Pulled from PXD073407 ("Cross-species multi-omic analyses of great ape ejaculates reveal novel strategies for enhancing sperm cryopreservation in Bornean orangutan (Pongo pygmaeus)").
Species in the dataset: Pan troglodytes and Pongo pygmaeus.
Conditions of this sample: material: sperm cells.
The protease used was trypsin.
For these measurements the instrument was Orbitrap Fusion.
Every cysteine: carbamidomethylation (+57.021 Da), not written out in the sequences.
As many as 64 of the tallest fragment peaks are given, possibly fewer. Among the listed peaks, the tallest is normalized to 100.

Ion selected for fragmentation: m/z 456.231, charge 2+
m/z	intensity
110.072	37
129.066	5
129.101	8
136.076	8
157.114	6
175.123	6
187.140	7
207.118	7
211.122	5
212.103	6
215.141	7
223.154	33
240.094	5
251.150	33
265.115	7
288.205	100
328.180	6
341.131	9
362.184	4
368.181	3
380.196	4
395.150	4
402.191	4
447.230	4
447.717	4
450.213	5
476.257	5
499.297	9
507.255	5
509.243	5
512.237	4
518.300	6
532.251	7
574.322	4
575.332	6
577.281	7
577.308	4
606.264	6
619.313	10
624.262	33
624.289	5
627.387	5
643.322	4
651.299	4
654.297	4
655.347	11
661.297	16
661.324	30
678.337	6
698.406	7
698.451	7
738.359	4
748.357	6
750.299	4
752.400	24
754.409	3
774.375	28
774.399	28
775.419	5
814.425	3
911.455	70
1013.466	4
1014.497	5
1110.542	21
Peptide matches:
  HLEEDLR (0.98)
Mods: none; Chemical formula: C38H62N12O14; Intensity explained: 45%; Cleavages seen: 6 of 6; Neutral mass: 910.447 Da; Order not shown by the fragments: none
What each peak is:
m/z 175.123: y(1)
m/z 288.205: y(2)
m/z 661.324: y(5)
m/z 774.399: y(6)
m/z 251.150: b(2)
m/z 380.196: b(3)
m/z 509.243: b(4)
m/z 624.262: b(5)
m/z 643.322: y(5)-H2O
m/z 362.184: b(3)-H2O
m/z 606.264: b(5)-H2O
m/z 223.154: a(2)
m/z 447.230: precursor-H2O^2
m/z 447.717: precursor-NH3^2
m/z 110.072: imm H